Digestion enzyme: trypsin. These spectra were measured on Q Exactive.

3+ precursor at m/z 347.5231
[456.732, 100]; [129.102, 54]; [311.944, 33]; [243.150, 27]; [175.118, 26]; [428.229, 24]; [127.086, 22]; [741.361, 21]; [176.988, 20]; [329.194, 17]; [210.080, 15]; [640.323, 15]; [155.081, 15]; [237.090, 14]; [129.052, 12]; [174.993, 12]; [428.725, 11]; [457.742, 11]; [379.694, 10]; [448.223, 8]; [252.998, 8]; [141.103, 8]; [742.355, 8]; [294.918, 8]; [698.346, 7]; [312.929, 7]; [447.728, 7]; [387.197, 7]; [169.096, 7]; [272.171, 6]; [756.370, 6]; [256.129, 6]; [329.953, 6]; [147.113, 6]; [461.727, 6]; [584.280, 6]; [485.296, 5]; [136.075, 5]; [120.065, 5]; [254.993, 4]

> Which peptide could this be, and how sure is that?
KGPTGDRGPR (secure, 99%)

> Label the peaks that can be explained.
127.086 int(GP-CO) | 155.081 int(GP) | 169.096 b2-NH3+ | 175.118 y1+ | 243.150 y4++ | 256.129 int(GPT) | 272.171 y2+ | 329.194 y3+ | 379.694 y7++ | 428.229 y8++ | 447.728 y9-H2O++ | 448.223 y9-NH3++ | 456.732 y9++ | 485.296 y4+ | 584.280 int(PTGDRG) | 640.323 y6-NH3+ | 741.361 y7-NH3+

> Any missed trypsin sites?
The number of missed sites is 2: after K1 and R7.

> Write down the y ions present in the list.
y1, y2, y3, y4, y7, y8 and y9.